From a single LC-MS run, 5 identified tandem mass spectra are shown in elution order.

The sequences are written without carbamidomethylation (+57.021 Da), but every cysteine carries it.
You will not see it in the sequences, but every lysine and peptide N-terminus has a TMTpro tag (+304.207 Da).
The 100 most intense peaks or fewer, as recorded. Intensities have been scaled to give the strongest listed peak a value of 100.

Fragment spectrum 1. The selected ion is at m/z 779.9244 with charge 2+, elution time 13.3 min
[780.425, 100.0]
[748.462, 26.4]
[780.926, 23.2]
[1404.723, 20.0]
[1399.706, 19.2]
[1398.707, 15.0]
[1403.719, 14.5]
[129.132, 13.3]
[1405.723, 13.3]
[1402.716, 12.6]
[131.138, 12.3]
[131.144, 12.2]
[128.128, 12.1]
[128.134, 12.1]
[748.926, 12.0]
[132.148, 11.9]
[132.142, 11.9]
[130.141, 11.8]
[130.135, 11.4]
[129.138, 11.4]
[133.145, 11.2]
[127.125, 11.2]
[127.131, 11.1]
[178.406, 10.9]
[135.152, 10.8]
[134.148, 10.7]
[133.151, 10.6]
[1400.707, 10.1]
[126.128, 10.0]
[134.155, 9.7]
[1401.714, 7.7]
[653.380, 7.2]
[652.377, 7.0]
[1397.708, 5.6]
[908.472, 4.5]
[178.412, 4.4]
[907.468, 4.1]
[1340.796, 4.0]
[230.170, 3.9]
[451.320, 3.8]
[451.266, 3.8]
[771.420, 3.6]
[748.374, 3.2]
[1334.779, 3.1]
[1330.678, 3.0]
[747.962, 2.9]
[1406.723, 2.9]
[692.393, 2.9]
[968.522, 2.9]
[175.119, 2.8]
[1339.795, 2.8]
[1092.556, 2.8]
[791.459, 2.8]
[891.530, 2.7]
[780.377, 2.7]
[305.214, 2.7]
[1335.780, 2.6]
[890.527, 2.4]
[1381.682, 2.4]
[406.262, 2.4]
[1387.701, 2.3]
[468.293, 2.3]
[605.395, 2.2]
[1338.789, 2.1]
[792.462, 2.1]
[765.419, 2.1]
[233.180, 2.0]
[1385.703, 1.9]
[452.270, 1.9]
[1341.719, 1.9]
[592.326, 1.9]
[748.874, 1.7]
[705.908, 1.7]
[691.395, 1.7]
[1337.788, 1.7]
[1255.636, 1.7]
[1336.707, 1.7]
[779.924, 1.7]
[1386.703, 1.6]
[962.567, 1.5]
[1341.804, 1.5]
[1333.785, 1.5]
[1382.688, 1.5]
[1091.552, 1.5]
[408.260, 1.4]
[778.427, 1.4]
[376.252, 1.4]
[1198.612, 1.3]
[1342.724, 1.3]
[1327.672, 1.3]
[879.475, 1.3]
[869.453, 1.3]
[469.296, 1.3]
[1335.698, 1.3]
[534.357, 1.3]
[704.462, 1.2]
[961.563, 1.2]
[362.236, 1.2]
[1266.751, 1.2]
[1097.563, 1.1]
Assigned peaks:
175.119,y(1)+ +R
468.293,y(4)+ +PPV
652.377,y(6)+ +PS
362.236,b(1)+ +G
592.326,b(3)+ +TE
691.395,b(4)+ +V
907.468,b(6)+ +SE
1091.552,b(8)+ +PS
451.266,y(4)-NH3+
879.475,a(6)+
779.924,prec++
305.214,tag ion
126.128,reporter
127.125,reporter
127.131,reporter
128.128,reporter
128.134,reporter
129.132,reporter
129.138,reporter
130.135,reporter
130.141,reporter
131.138,reporter
131.144,reporter
132.142,reporter
132.148,reporter
133.145,reporter
133.151,reporter
134.148,reporter
134.155,reporter
135.152,reporter
452.270,y(4)-NH3+ M+1
469.296,y(4)+ M+1
908.472,b(6)+ M+1
Top candidate: GTEVSEPSPPVR (prob. 90%)

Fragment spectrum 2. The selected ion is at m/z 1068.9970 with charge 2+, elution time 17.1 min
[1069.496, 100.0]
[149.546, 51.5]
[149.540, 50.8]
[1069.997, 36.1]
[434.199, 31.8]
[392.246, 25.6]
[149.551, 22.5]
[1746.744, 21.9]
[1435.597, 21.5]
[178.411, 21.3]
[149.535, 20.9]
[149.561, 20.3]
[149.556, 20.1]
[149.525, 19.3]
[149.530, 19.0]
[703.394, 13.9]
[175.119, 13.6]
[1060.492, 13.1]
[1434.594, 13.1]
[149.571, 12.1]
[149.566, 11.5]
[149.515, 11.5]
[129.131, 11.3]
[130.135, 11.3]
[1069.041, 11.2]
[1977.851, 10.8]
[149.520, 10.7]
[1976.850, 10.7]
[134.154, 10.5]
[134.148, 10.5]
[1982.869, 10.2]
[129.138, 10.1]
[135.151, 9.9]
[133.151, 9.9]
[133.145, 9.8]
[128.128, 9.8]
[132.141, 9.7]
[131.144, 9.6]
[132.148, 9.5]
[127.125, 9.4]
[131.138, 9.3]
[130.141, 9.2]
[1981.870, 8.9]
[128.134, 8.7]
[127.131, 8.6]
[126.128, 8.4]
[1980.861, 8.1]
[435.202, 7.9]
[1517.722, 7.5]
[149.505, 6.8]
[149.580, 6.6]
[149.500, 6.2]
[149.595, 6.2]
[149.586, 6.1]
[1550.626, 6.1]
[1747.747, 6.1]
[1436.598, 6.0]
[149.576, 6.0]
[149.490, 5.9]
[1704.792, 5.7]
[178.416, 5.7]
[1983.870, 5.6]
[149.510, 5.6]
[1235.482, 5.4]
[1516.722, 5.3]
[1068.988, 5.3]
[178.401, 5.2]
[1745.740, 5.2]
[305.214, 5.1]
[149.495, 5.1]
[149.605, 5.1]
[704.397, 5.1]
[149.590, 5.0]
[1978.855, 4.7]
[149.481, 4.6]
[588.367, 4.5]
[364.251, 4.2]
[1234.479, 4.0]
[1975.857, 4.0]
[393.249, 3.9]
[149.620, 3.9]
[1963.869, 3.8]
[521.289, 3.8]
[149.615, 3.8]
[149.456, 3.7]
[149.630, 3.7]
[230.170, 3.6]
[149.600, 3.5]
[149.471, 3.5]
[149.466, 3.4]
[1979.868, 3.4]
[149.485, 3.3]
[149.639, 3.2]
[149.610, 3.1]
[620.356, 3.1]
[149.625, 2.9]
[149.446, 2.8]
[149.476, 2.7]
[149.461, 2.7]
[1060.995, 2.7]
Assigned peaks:
175.119,y(1)+ +R
434.199,y(4)+ +GSD
1234.479,y(12)+
1434.594,y(14)+ +SL
1745.740,y(17)+ +PVD
392.246,b(1)+ +S
588.367,b(3)+ +PV
703.394,b(4)+ +D
364.251,a(1)+
1068.988,prec++
305.214,tag ion
126.128,reporter
127.125,reporter
127.131,reporter
128.128,reporter
128.134,reporter
129.131,reporter
129.138,reporter
130.135,reporter
130.141,reporter
131.138,reporter
131.144,reporter
132.141,reporter
132.148,reporter
133.145,reporter
133.151,reporter
134.148,reporter
134.154,reporter
135.151,reporter
393.249,b(1)+ M+1
435.202,y(4)+ M+1
704.397,b(4)+ M+1
1235.482,y(12)+ M+1
1435.597,y(14)+ M+1
1436.598,y(14)+ M+2
Top candidate: SPVDSLSSSSSSYDGSDR (prob. 90%)

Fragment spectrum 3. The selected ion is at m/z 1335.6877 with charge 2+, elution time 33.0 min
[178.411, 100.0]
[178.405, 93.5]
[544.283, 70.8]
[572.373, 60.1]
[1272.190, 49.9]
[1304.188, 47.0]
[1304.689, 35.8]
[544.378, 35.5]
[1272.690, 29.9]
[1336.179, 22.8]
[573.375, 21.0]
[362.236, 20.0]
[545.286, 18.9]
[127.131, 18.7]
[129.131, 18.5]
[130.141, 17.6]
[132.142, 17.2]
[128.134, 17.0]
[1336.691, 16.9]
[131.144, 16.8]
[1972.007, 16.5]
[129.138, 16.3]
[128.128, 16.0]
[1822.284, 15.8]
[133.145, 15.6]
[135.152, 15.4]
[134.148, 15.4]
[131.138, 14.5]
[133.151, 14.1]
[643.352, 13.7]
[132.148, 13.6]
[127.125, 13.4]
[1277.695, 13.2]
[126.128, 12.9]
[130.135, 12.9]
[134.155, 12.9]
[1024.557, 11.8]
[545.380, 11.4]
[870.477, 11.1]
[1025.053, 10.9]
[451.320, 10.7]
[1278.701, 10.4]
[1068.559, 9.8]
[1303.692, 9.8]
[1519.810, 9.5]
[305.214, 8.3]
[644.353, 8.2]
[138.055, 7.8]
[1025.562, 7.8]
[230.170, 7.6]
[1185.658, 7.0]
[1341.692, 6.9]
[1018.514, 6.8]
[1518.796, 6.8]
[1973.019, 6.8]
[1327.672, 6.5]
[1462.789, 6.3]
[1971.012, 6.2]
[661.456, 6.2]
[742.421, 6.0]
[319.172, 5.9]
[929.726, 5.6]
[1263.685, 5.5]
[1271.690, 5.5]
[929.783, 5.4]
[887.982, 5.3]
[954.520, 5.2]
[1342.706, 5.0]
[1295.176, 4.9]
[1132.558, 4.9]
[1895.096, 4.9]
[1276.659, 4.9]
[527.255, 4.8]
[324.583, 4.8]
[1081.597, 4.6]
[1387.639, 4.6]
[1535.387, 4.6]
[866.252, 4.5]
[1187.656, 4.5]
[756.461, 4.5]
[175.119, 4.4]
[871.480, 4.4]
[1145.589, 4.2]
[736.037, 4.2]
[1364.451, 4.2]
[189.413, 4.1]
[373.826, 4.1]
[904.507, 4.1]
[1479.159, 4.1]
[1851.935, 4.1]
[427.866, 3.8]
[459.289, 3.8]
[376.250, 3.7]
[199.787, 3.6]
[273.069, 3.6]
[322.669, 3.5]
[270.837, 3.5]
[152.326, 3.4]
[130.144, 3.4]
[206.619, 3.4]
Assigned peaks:
175.119,y(1)+ +R
319.172,y(3)+ +GS
544.283,y(5)+ +PQ
643.352,y(6)+ +V
742.421,y(7)+ +V
870.477,y(9)+ +GA
1341.692,y(13)+
362.236,b(1)+ +G
459.289,b(2)+ +P
572.373,b(3)+ +I
756.461,b(5)+ +PS
1145.589,b(9)+
527.255,y(5)-NH3+
1277.695,y(13)-CH4SO+
1518.796,y(16)-CH4SO+
1081.597,b(9)-CH4SO+
544.378,a(3)+
1303.692,prec-CH4SO++
305.214,tag ion
126.128,reporter
127.125,reporter
127.131,reporter
128.128,reporter
128.134,reporter
129.131,reporter
129.138,reporter
130.135,reporter
130.141,reporter
130.144,reporter
131.138,reporter
131.144,reporter
132.142,reporter
132.148,reporter
133.145,reporter
133.151,reporter
134.148,reporter
134.155,reporter
135.152,reporter
545.286,y(5)+ M+1
545.380,a(3)+ M+1
573.375,b(3)+ M+1
644.353,y(6)+ M+1
871.480,y(9)+ M+1
1278.701,y(13)-CH4SO+ M+1
1342.706,y(13)+ M+1
1519.810,y(16)-CH4SO+ M+1
Top candidate: GPIPSGM(+15.99)QGPSPINM(+15.99)GAVVPQGSR (prob. 99%)

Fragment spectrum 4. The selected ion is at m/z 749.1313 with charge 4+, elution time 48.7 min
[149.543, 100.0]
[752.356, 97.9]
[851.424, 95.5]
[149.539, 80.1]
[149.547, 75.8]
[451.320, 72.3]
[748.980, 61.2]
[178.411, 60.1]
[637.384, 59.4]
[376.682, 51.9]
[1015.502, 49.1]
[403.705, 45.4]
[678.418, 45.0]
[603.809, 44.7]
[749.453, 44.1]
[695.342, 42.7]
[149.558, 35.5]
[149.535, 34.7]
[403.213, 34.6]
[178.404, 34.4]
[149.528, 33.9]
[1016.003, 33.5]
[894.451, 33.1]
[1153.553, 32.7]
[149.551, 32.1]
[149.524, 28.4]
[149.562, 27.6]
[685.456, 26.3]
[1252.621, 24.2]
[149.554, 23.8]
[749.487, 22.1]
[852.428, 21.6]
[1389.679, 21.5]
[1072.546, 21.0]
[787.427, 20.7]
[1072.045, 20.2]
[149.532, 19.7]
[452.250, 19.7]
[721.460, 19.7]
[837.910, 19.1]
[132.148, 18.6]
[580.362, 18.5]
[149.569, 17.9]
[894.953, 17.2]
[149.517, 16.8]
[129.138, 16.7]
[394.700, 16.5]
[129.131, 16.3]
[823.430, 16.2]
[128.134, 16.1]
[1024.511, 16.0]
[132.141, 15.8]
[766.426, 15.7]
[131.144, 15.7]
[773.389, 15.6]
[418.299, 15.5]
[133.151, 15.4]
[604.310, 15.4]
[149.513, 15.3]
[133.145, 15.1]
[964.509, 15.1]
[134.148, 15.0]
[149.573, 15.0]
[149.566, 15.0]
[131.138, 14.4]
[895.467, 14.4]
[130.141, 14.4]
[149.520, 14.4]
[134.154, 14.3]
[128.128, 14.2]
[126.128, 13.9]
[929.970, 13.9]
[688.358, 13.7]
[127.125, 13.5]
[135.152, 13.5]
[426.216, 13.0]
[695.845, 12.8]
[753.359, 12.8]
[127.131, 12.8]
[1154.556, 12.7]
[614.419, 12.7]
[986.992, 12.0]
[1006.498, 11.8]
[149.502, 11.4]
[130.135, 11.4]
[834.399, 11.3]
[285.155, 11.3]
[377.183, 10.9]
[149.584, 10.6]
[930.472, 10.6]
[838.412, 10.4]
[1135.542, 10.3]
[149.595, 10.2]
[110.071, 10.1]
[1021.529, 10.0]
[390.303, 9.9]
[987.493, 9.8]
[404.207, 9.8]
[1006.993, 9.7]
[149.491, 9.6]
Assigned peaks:
451.320,y(1)+ +K
580.362,y(2)+ +E
637.384,y(3)+ +G
766.426,y(4)+ +E
895.467,y(5)+ +E
1024.511,y(6)+ +E
1153.553,y(7)+ +E
1252.621,y(8)+ +V
1389.679,y(9)+ +H
773.389,y(11)++ +GV
837.910,y(12)++ +E
894.451,y(13)++ +L
929.970,y(14)++ +A
986.992,y(15)++ +N
1015.502,y(16)++ +G
1072.045,y(17)++ +L
452.250,b(1)+ +M(+15.99)
752.356,b(4)+ +ENG
851.424,b(5)+ +V
964.509,b(6)+ +L
1021.529,b(7)+ +G
1006.498,y(6)-H2O+
1135.542,y(7)-H2O+
688.358,b(4)-CH4SO+
787.427,b(5)-CH4SO+
834.399,b(5)-NH3+
823.430,a(5)+
285.155,internal LGN
110.071,immonium H
126.128,reporter
127.125,reporter
127.131,reporter
128.128,reporter
128.134,reporter
129.131,reporter
129.138,reporter
130.135,reporter
130.141,reporter
131.138,reporter
131.144,reporter
132.141,reporter
132.148,reporter
133.145,reporter
133.151,reporter
134.148,reporter
134.154,reporter
135.152,reporter
753.359,b(4)+ M+1
838.412,y(12)++ M+1
852.428,b(5)+ M+1
894.953,y(13)++ M+1
930.472,y(14)++ M+1
987.493,y(15)++ M+1
1016.003,y(16)++ M+1
1072.546,y(17)++ M+1
1154.556,y(7)+ M+1
Top candidate: M(+15.99)ENGVLGNALEGVHVEEEEGEK (prob. 99%)

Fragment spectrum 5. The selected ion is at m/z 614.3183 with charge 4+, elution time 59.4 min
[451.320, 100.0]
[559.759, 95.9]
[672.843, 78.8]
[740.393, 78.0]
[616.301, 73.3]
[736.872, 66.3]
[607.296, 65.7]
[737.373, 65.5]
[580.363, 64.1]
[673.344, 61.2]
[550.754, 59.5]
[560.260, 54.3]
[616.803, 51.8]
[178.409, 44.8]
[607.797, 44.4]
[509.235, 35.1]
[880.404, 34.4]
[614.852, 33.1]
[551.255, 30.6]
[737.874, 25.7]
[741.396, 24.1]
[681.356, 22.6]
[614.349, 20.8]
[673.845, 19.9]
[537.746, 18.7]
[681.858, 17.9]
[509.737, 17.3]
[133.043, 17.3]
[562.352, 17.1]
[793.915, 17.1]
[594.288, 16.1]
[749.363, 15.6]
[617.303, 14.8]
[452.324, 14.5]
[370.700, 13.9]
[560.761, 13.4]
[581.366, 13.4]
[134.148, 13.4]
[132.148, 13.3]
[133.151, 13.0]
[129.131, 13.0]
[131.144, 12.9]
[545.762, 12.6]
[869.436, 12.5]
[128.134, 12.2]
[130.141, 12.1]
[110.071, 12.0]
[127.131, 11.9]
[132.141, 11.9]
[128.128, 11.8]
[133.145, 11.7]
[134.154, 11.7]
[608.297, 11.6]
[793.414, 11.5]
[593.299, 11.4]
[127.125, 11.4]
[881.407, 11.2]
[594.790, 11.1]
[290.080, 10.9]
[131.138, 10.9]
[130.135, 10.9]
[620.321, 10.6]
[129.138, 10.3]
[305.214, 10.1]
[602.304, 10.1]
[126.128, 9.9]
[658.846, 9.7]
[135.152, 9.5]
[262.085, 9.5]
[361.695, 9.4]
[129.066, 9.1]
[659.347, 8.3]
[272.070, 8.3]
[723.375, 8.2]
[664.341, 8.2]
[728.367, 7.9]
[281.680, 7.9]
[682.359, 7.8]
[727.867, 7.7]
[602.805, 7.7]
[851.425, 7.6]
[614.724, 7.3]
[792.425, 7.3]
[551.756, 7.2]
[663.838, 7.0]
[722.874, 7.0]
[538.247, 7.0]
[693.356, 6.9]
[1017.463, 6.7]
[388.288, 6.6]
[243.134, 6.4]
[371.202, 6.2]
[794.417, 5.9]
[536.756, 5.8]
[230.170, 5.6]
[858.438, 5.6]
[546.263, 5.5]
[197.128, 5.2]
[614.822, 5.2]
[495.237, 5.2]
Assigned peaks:
451.320,y(1)+ +K
580.363,y(2)+ +E
740.393,y(3)+ +C
370.700,y(3)++
869.436,y(4)+ +E
620.321,b(3)+ +EAD
749.363,b(4)+ +E
880.404,b(5)+ +M
1017.463,b(6)+ +H
509.235,b(6)++
559.759,b(7)++ +T
616.301,b(8)++ +L
672.843,b(9)++ +L
736.872,b(10)++ +Q
793.414,b(11)++ +L
562.352,y(2)-H2O+
281.680,y(2)-H2O++
361.695,y(3)-H2O++
851.425,y(4)-H2O+
550.754,b(7)-H2O++
607.296,b(8)-H2O++
663.838,b(9)-H2O++
727.867,b(10)-H2O++
243.134,internal LE
262.085,internal EC-CO
272.070,internal EC-H2O
290.080,internal EC
110.071,immonium H
133.043,immonium C(cam)
305.214,tag ion
126.128,reporter
127.125,reporter
127.131,reporter
128.128,reporter
128.134,reporter
129.131,reporter
129.138,reporter
130.135,reporter
130.141,reporter
131.138,reporter
131.144,reporter
132.141,reporter
132.148,reporter
133.145,reporter
133.151,reporter
134.148,reporter
134.154,reporter
135.152,reporter
371.202,y(3)++ M+1
452.324,y(1)+ M+1
509.737,b(6)++ M+1
551.255,b(7)-H2O++ M+1
551.756,b(7)-H2O++ M+2
560.260,b(7)++ M+1
560.761,b(7)++ M+2
581.366,y(2)+ M+1
607.797,b(8)-H2O++ M+1
608.297,b(8)-H2O++ M+2
616.803,b(8)++ M+1
617.303,b(8)++ M+2
664.341,b(9)-H2O++ M+1
673.344,b(9)++ M+1
673.845,b(9)++ M+2
728.367,b(10)-H2O++ M+1
737.373,b(10)++ M+1
737.874,b(10)++ M+2
741.396,y(3)+ M+1
793.915,b(11)++ M+1
794.417,b(11)++ M+2
881.407,b(5)+ M+1
Top candidate: EADEMHTLLQLECEK (prob. 99%)

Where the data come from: The biological source of the sample is Homo sapiens. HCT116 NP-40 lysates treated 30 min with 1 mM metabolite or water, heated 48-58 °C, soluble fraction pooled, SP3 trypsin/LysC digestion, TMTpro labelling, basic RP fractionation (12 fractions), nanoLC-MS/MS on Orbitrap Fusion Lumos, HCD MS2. Recorded for this sample: strain: HCT116; material: cell lysate; extract: soluble fraction after 48-58 °C heat gradient; multiplexed treatments: water control, O-acetyl-ADP-ribose, ADP-ribose, nicotinamide, NAD, AMP (1 mM each). Digestion of the proteins employed trypsin. The instrument in this experiment was Orbitrap Fusion Lumos; ions were fragmented by HCD.